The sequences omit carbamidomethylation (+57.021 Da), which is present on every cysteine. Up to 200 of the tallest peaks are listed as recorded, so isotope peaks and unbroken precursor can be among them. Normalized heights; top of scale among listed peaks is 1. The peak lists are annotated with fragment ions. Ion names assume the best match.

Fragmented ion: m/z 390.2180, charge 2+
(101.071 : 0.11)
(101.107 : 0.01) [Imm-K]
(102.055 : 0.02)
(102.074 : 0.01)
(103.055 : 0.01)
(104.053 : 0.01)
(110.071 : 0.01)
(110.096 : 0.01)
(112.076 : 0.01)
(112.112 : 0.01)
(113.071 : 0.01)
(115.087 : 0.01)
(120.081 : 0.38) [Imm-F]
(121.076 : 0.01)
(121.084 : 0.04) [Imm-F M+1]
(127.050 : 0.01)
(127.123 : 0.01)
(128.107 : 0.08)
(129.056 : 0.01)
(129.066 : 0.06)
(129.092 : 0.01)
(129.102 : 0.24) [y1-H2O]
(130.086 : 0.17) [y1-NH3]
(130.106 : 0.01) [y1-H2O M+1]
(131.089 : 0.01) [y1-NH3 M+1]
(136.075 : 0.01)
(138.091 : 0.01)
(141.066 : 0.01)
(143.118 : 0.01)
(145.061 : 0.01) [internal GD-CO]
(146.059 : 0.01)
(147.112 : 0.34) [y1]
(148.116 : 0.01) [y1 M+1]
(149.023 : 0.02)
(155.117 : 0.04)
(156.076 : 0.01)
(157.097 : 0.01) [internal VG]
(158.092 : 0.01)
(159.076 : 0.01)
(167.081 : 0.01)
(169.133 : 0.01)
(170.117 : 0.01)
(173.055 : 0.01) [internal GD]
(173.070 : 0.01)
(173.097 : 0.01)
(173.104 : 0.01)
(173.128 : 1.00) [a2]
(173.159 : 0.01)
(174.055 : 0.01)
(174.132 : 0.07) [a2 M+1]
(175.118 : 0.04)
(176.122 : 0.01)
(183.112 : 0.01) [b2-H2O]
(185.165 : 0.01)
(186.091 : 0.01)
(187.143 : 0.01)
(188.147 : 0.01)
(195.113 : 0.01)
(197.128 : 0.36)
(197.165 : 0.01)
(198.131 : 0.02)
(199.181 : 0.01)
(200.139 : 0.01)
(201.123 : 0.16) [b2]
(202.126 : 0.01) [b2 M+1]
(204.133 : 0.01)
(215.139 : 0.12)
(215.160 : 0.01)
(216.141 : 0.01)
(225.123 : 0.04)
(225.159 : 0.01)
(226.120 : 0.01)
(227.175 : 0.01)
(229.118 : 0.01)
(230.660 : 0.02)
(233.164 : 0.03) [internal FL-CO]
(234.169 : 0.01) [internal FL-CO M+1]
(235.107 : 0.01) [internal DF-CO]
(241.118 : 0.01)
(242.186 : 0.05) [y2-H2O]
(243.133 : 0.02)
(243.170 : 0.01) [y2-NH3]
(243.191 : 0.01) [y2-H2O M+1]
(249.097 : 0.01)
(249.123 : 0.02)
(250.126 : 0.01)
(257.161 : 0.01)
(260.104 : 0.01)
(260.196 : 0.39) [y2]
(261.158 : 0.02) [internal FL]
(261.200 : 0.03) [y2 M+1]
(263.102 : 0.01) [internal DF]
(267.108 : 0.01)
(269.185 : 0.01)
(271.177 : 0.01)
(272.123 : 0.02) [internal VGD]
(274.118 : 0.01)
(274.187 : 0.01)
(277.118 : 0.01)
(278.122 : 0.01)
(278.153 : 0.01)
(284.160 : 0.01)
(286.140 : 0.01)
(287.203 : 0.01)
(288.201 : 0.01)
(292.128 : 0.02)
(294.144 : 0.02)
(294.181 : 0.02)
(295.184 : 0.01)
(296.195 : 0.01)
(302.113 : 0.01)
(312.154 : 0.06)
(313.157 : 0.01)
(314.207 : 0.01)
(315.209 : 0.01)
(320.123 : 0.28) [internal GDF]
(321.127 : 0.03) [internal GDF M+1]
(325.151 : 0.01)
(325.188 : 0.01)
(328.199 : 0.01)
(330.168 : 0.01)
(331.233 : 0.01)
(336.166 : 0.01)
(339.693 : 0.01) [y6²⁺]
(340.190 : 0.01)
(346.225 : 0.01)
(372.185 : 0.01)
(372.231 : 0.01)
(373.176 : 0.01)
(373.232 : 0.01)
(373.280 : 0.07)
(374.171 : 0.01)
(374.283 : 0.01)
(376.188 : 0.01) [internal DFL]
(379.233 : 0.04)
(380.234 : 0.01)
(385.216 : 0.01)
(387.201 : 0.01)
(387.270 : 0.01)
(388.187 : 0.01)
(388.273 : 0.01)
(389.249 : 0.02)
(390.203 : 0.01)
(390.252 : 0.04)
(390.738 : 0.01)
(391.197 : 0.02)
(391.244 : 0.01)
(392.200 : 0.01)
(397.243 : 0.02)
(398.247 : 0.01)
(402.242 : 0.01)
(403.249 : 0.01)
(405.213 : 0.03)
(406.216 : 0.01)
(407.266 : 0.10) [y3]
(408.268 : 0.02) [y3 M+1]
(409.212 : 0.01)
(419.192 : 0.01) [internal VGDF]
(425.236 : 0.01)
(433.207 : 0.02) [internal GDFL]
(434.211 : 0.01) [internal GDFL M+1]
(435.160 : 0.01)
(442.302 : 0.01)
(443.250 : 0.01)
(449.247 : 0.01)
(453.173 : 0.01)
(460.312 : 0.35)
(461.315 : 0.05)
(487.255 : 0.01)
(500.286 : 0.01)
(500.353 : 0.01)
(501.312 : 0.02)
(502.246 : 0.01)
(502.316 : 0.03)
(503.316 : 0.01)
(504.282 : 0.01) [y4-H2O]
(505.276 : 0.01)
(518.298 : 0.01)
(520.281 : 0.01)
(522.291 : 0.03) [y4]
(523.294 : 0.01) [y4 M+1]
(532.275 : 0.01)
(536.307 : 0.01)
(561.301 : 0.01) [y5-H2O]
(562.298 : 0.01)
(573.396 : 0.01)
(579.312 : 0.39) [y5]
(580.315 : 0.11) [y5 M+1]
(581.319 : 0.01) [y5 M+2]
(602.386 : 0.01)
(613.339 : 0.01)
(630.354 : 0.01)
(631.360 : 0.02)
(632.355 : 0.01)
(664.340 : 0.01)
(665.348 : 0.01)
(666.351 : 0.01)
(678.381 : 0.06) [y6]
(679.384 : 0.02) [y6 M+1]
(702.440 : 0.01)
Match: TVGDFLK
Conf.: 99%
PTMs: none | Formula: C36H58N8O11 | Precursor error: -1.4 ppm | Explained intensity: 63% | Cleavages seen: 6 of 6 | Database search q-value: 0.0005 | Source protein: 2'-5'-oligoadenylate synthase 3 (OAS3, Q9Y6K5) | Order not fixed by the main ion series: none

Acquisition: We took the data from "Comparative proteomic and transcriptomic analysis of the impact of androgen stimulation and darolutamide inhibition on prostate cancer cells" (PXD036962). The sample is from Homo sapiens. Sample conditions: strain: VCaP; material: prostate cancer cell line. Proteins were digested with trypsin. The instrument in this experiment was Q Exactive Plus; ions were fragmented by HCD.